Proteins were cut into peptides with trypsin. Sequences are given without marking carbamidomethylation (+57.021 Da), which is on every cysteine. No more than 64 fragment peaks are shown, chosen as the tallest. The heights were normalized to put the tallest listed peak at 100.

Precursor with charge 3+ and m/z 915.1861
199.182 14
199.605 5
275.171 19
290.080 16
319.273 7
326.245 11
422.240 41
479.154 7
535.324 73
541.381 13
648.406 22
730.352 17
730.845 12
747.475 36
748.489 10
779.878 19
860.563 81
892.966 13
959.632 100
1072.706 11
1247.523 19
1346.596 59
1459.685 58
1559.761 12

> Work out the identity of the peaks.
ion	m/z
y3	275.171
y4	422.240
y5	535.324
y6	648.406
y7	747.475
y8	860.563
y9	959.632
y10	1072.706
b10	1247.523
b11	1346.596
b12	1459.685
b12^2	730.352
b13^2	779.878
b15^2	892.966
int(IVL)	326.245

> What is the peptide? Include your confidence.
(ac)-M(ox)GGFTSVWHWVIVLLVIVLLFGAK
How sure: fairly confident

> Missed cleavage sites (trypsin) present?
None were missed.

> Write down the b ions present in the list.
b10, b11, b12, b13 and b15.